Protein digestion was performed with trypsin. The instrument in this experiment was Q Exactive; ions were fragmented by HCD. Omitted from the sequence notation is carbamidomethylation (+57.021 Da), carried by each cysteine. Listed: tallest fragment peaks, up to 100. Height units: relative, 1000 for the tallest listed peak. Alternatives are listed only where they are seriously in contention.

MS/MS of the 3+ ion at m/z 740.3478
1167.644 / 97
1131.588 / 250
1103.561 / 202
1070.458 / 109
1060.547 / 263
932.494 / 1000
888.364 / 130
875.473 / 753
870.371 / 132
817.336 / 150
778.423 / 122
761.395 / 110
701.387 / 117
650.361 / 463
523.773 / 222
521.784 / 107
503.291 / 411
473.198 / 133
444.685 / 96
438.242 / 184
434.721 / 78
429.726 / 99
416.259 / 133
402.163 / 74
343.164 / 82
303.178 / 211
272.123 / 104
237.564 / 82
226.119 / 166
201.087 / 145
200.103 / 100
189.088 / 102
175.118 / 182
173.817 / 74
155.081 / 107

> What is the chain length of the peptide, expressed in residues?
It has 20 residues.

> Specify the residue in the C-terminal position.
The residue is arginine (R).

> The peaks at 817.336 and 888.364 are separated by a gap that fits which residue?
Gap of 71.028 observed, consistent with residue mass 71.037 for alanine (A).

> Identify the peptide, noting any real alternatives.
1) TDQQNTEAAEAQGPQFSLQR - firm

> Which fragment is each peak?
155.081 -> internal GP; 175.118 -> y1; 189.088 -> a2; 200.103 -> internal AQ; 201.087 -> internal EA; 226.119 -> internal PQ; 272.123 -> internal EAA; 303.178 -> y2; 416.259 -> y3; 429.726 -> y7-NH3(2+); 438.242 -> y7(2+); 473.198 -> b4; 503.291 -> y4; 521.784 -> y9-H2O(2+); 650.361 -> y5; 761.395 -> y6-NH3; 778.423 -> y6; 817.336 -> b7; 870.371 -> b8-H2O; 875.473 -> y7; 888.364 -> b8; 932.494 -> y8; 1060.547 -> y9; 1070.458 -> b10-H2O; 1131.588 -> y10

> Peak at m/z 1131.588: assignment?
m/z 1131.588 is labelled y10, which refers to the last 10 residues (AQGPQFSLQR), charge 1+.

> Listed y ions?
y1, y2, y3, y4, y5, y6, y7, y8, y9 and y10.

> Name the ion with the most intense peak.
Peak at m/z 932.494, assigned y8: the last 8 residues (GPQFSLQR), charge 1+.

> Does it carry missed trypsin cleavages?
The peptide contains none.